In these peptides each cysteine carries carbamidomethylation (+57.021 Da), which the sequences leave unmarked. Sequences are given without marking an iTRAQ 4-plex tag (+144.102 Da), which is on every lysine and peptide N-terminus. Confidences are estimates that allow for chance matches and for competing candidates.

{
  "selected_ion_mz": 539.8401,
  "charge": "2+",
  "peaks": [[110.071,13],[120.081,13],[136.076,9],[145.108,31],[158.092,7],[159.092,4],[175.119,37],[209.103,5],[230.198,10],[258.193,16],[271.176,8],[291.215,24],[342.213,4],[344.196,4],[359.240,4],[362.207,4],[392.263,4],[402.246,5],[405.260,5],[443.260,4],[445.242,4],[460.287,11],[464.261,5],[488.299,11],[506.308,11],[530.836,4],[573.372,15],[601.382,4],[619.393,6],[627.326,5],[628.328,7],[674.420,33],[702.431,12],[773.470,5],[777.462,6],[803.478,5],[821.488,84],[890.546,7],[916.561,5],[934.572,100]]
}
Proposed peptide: LFTLTALR, 0.99
Chemical formula: C48[13C]3H87N12[15N]O12 | Calculated monoisotopic mass: 1077.6668 Da | Precursor mass error: -1.1 ppm | Share of listed intensity explained: 64% | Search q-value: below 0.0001 | Source protein: Glutamine--tRNA ligase (Qars1, Q8BML9) | Taxon: Mus musculus | Order taken from the database: A6-L7
Identified fragments: 120.081 -> imm(F), 145.108 -> tag ion, 158.092 -> y1-NH3, 175.119 -> y1, 230.198 -> a1, 258.193 -> b1, 271.176 -> y2-NH3, 342.213 -> y3-NH3, 344.196 -> internal FTL-H2O, 359.240 -> y3, 362.207 -> internal FTL, 402.246 -> y7-H2O²⁺, 405.260 -> b2, 443.260 -> y4-NH3, 460.287 -> y4, 488.299 -> b3-H2O, 506.308 -> b3, 530.836 -> precursor-H2O²⁺, 573.372 -> y5, 601.382 -> b4-H2O, 619.393 -> b4, 674.420 -> y6, 702.431 -> b5-H2O, 773.470 -> b6-H2O, 803.478 -> y7-H2O, 821.488 -> y7

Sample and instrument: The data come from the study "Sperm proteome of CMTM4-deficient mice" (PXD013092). Sample species: Mus musculus. Sample details: material: sperm; itraq mix: Cmtm4 knockout and wild type. The proteins underwent trypsin digestion. Analysis was carried out on Q Exactive.